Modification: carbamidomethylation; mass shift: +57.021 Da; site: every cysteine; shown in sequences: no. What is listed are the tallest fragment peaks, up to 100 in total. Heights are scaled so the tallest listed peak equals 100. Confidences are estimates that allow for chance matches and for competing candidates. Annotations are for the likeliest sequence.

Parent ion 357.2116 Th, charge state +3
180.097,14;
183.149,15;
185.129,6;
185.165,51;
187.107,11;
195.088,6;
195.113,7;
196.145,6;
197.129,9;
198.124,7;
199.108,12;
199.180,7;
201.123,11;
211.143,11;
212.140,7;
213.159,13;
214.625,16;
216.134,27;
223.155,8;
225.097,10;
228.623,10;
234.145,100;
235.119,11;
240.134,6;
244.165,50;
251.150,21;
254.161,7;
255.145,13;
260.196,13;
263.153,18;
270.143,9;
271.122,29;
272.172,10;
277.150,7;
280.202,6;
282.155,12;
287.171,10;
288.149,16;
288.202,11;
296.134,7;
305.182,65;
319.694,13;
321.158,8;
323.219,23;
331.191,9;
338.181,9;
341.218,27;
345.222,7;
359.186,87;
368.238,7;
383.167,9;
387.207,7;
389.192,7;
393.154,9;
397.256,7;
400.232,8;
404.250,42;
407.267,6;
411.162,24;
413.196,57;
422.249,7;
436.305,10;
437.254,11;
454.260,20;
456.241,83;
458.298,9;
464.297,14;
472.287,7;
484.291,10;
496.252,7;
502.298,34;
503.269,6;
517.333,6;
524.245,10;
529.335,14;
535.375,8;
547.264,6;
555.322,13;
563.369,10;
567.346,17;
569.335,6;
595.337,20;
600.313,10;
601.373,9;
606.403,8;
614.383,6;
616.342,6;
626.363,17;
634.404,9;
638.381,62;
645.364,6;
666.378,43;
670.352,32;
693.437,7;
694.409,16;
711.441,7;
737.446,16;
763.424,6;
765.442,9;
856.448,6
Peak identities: 180.097 b3++ | 216.134 y2-H2O | 228.623 b4++ | 234.145 y2 | 277.150 b5++ | 287.171 y3-H2O | 305.182 y3 | 331.191 a3 | 359.186 b3 | 404.250 y4 | 407.267 internal-PPLV | 456.241 b4 | 464.297 internal-RPPL | 517.333 y5 | 614.383 y6 | 638.381 a6 | 666.378 b6 | 694.409 y7-NH3 | 711.441 y7 | 737.446 a7 | 765.442 b7
Best candidate: AMRPPLVASK (99%)
Mods: none
Elemental formula: C47H84N14O12S
Intensity explained: 39%
Source protein: Uncharacterized protein (LMXM_32_2440, E9B483)
Organism: Leishmania mexicana
Stretches of unproven order: A1-R3, S9-K10

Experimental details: Sample organism: Leishmania mexicana MHOM/GT/2001/U1103. Recorded for this sample: strain: MHOM/GT/2001/U1103 Cas9 T7; material: flagellar skeletons (axonemes) of promastigotes; genotype: parental (Cas9 T7); extract: detergent- and salt-insoluble flagellar skeleton fraction. Peptides were generated by digestion with trypsin. How were the spectra acquired? On Q Exactive, using HCD.